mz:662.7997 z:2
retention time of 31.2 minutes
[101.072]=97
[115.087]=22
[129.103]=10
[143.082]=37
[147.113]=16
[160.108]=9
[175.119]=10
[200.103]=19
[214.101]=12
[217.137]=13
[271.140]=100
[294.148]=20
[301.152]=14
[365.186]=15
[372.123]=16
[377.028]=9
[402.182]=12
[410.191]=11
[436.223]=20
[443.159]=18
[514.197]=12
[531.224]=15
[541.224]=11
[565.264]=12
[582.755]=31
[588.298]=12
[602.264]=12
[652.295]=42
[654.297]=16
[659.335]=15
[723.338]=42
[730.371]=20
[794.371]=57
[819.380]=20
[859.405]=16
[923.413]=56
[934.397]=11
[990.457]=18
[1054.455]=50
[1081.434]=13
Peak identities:
147.113: y1+
294.148: y2+
365.186: y3+
436.223: y4+
565.264: y5+
652.295: y6+
723.338: y7+
794.371: y8+
923.413: y9+
1054.455: y10+
143.082: b2+
271.140: b3+
402.182: b4+
531.224: b5+
602.264: b6+
129.103: y1-H2O+
588.298: y6-CH4SO+
659.335: y7-CH4SO+
730.371: y8-CH4SO+
990.457: y10-CH4SO+
582.755: y11-H2O++
514.197: b5-NH3+
115.087: a2+
200.103: internal-AQ
101.072: imm. Q
Best hit: AAQMEAASEAAM[+15.9949]K, 99%
Elemental formula: C52H89N15O21S2 | Precursor mass error: +3.7 ppm | Share of listed intensity explained: 79% | Cleavages seen: 11 of 12 | Protein match: Mesencephalic astrocyte-derived neurotrophic factor homolog (WBGene00109284, A0A2A6BYP7) | Protein positions: 421-433 | Protein's organism: Pristionchus pacificus

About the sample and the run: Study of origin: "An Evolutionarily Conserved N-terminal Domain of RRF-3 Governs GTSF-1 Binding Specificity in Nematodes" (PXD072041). Species listed for the study: Caenorhabditis briggsae and Pristionchus pacificus. The study tests whether the nematode GTSF-1 binds the RNA-dependent RNA polymerase RRF-3, rather than PIWI, across nematode species, and maps the binding domain. Immunoprecipitation with mass spectrometry of GTSF-1 from gravid adult lysates of C. briggsae and P. pacificus was compared with rabbit IgG control pull-downs or gtsf-1 deletion animals, with 4 biological replicates. Digestion protease: trypsin. Measured on Q Exactive Plus (HCD).